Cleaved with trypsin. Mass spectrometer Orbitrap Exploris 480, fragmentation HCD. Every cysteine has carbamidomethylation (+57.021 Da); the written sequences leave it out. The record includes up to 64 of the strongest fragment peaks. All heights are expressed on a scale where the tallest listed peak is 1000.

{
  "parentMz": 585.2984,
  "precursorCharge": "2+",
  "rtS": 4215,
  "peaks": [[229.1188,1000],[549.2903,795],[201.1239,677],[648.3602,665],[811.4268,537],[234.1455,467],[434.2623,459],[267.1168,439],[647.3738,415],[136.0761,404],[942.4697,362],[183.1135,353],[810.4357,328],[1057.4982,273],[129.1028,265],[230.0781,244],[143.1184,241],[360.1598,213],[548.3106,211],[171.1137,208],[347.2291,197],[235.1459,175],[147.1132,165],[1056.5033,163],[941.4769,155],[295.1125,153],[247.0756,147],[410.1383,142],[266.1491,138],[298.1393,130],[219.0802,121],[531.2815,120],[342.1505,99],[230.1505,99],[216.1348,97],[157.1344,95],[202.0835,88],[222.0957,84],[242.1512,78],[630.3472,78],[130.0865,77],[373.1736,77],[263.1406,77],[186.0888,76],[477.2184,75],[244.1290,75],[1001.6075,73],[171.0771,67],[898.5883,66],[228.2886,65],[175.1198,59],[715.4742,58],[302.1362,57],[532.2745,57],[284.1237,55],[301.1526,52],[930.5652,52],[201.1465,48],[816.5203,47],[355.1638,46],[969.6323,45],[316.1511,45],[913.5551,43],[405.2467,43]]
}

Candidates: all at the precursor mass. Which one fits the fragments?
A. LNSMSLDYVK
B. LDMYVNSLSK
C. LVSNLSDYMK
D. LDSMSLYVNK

Which one? B, LDMYVNSLSK. Count the b and y ions that match: 3 for A, 11 for B, 2 for C and 5 for D.

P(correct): 99%
Fragment ions: 129.1028 y1-H2O; 130.0865 y1-NH3; 136.0761 immonium Y; 147.1132 y1; 201.1239 a2; 202.0835 int. NS; 216.1348 y2-H2O; 219.0802 int. DM-CO; 229.1188 b2; 234.1455 y2; 235.1459 int. YV-CO; 247.0756 int. DM; 263.1406 int. YV; 267.1168 int. MY-CO; 295.1125 int. MY; 301.1526 int. VNS; 342.1505 b3-H2O; 347.2291 y3; 360.1598 b3; 410.1383 int. DMY; 434.2623 y4; 531.2815 y5-NH3; 548.3106 y5; 630.3472 y6-NH3; 647.3738 y6; 810.4357 y7; 941.4769 y8; 1056.5033 y9